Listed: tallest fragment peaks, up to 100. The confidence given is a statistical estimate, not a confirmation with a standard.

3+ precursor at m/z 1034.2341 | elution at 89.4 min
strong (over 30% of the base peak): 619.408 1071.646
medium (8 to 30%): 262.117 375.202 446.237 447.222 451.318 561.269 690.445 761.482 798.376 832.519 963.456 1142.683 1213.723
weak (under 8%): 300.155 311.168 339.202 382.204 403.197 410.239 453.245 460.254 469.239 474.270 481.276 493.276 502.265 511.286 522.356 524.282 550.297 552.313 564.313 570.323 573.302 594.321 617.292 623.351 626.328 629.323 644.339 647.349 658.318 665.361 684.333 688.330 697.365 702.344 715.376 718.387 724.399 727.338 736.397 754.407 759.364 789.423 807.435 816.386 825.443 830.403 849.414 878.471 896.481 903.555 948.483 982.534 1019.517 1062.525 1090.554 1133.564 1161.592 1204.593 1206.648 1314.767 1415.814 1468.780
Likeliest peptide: AFLADPSAFVAAAPVAADTTAAPAAAAAPAK(+304.21), 90%
Modifications: a TMTpro tag on K31
Elemental formula: C135[13C]7H223N33[15N]2O42
Calculated monoisotopic mass: 3099.6565 Da
Precursor error: +7.7 ppm
Cleavages seen: 16 of 30
Source protein: Putative ribosomal protein uL10-like (RPLP0P6, Q8NHW5)
Neutral mass: 3099.680 Da
Order not fixed by the main ion series: A1-S7, A8-V10, A13-D18, P23-A24
Peak identities:
451.318: y1
522.356: y2
619.408: y3
690.445: y4
761.482: y5
832.519: y6
903.555: y7
1071.646: y9
1142.683: y10
1213.723: y11
1314.767: y12
1415.814: y13
702.344: b7
1019.517: b10
1090.554: b11
1161.592: b12
684.333: b7-H2O
300.155: internal-LAD
311.168: internal-AAAP
339.202: internal-AAPV
403.197: internal-PSAF
447.222: internal-FLAD
453.245: internal-PAAAAA
502.265: internal-PSAFV
573.302: internal-PSAFVA

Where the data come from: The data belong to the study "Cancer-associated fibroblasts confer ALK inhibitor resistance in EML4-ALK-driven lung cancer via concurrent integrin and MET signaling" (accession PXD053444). Organism of origin: Homo sapiens. Sample details: run type: fraction series; extract: whole proteome (no phospho-enrichment); tmt channels: vehicle (DMSO) or ALK inhibitor (AL1), monoculture or coculture with fibroblasts, 4 replicates each; fraction: 18. Enzyme used for proteolysis: trypsin. The instrument was Q Exactive.